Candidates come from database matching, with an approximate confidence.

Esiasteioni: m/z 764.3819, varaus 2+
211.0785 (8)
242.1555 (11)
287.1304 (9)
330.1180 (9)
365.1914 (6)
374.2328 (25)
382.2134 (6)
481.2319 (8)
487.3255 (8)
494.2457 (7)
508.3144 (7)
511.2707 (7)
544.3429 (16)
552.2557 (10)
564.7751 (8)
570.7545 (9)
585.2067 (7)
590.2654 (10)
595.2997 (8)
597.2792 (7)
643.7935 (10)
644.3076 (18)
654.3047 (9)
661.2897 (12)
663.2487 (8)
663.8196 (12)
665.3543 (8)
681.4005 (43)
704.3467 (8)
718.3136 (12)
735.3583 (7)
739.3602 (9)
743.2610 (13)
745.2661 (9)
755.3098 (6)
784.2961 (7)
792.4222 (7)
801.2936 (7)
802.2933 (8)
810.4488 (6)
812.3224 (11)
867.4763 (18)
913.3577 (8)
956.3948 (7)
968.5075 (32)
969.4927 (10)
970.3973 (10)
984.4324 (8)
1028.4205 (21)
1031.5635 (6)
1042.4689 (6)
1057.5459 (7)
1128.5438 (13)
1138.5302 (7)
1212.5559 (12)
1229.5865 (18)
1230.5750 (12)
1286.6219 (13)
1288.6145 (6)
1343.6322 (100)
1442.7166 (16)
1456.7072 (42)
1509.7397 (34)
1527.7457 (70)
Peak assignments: 374.2328 y4 | 487.3255 y5 | 544.3429 y6 | 681.4005 y7 | 810.4488 y8 | 867.4763 y9 | 968.5075 y10 | 1128.5438 y11 | 564.7751 y11^2+ | 1229.5865 y12 | 1286.6219 y13 | 1343.6322 y14 | 1456.7072 y15 | 661.2897 b7 | 718.3136 b8 | 984.4324 b10 | 792.4222 y8-H2O | 1212.5559 y12-NH3 | 663.8196 y14-NH3^2+ | 382.2134 b5-H2O | 597.2792 b13-H2O^2+ | 1527.7457 precursor | 365.1914 internal-HGIG
Peptide: ALGGTC[+57.0215]TGEHGIGLGK
Match confidence: 0.99
Not ruled out: none close
Formula: C63H106N20O22S | Calculated monoisotopic mass: 1526.7511 Da | Error: -1.2 ppm | Bond coverage: 12 of 15 | Taxon: Mus musculus | Observed mass: 1526.749 Da

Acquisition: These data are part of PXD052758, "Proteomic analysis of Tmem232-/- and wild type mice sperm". Organism(s): Mus musculus. Conditions of this sample: material: sperm from caudal epididymis; time: 8 weeks old; multiplexed genotypes: Tmem232 knockout and wild type. Proteins were subjected to digestion with trypsin. Spectra from timsTOF Pro. Charge deconvolution was applied to those fragments whose charge was readable.